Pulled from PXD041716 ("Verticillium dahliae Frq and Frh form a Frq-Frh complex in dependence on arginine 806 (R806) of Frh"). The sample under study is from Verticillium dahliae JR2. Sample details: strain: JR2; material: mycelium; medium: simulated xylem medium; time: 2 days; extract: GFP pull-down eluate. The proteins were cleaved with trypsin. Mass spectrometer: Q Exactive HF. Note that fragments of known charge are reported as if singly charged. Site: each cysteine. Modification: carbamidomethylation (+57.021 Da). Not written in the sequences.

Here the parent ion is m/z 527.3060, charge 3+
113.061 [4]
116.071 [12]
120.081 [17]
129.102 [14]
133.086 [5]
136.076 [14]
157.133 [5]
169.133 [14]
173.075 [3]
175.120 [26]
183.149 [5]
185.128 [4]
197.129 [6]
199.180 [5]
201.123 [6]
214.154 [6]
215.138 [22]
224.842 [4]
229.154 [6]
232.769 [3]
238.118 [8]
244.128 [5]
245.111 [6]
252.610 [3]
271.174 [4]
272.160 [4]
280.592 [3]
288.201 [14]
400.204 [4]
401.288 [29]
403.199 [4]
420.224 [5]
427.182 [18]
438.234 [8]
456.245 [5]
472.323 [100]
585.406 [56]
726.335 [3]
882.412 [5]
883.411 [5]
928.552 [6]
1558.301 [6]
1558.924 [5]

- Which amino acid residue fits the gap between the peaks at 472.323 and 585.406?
  The residue mass of leucine or isoleucine (L/I) is 113.084, which matches the gap of 113.083.

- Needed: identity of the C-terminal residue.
  Arginine (R)

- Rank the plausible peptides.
  VGPTTPVDDLLALLR
ID confidence: confident, 99%
Could also be: none found

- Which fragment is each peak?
  129.10,a(2)
157.13,int LA-CO
169.13,int PV-CO
175.12,y(1)
185.13,int LA
197.13,int PV
271.17,y(2)-NH3
288.20,y(2)
401.29,y(3)
427.18,int PVDD
438.23,b(5)-H2O
456.25,b(5)
472.32,y(4)
585.41,y(5)
882.41,b(9)
883.41,b(9) M+1
928.55,y(8)